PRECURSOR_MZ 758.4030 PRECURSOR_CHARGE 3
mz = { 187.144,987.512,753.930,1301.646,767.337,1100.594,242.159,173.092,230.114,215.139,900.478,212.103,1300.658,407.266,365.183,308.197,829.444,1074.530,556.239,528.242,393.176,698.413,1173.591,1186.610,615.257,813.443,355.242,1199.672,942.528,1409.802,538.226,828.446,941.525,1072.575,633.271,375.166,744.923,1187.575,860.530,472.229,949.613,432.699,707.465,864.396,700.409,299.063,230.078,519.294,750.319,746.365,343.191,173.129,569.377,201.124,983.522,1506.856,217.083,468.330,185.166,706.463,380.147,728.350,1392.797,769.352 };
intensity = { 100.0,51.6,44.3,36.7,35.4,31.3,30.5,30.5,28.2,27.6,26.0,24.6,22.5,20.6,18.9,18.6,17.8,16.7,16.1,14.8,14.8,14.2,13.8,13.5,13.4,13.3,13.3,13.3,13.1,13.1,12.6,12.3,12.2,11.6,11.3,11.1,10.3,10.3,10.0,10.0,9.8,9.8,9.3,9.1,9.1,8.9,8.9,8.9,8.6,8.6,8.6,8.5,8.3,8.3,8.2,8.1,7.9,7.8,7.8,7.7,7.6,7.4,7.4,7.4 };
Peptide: TAGYYPNPPLVLSSDETLISK[+8.0142] (prob. 99%)
Modified residues: a heavy SILAC label on K21
Calculated mass: 2272.1718 Da
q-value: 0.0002
From protein: 5'-nucleotidase domain-containing protein 1 (NT5DC1, Q5TFE4)
Location: 435-455
Measured neutral mass: 2272.187 Da
Stretches of unproven order: T1-A2, P6-N7, P9-L10, S20-K21
Peak labels: 173.092 -> b2+, 173.129 -> int(LS-CO), 187.144 -> int(TL-CO), 201.124 -> int(LS), 212.103 -> b3-H2O+, 215.139 -> int(TL), 230.114 -> b3+, 242.159 -> y2+, 308.197 -> int(PPL), 355.242 -> y3+, 365.183 -> a4+, 375.166 -> b4-H2O+, 393.176 -> b4+, 407.266 -> int(PPLV), 468.330 -> y4+, 519.294 -> int(PNPPL), 538.226 -> b5-H2O+, 556.239 -> b5+, 569.377 -> y5+, 698.413 -> y6+, 744.923 -> y14-H2O++, 750.319 -> b7-NH3+, 753.930 -> y14++, 767.337 -> b7+, 813.443 -> y7+, 864.396 -> b8+, 900.478 -> y8+, 987.512 -> y9+, 1074.530 -> b10+, 1100.594 -> y10+, 1173.591 -> b11+, 1199.672 -> y11+, 1409.802 -> y13+, 1506.856 -> y14+

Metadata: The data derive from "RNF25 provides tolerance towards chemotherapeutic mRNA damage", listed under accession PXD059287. Sample organism: Homo sapiens. Sample details: strain: HAP1; material: cells; dose: 5 µM; time: 4 hours; extract: diGly (ubiquitin remnant) peptide enrichment. The proteins had been digested by trypsin. The measurements used Q Exactive Plus as the mass spectrometer and HCD for fragmentation.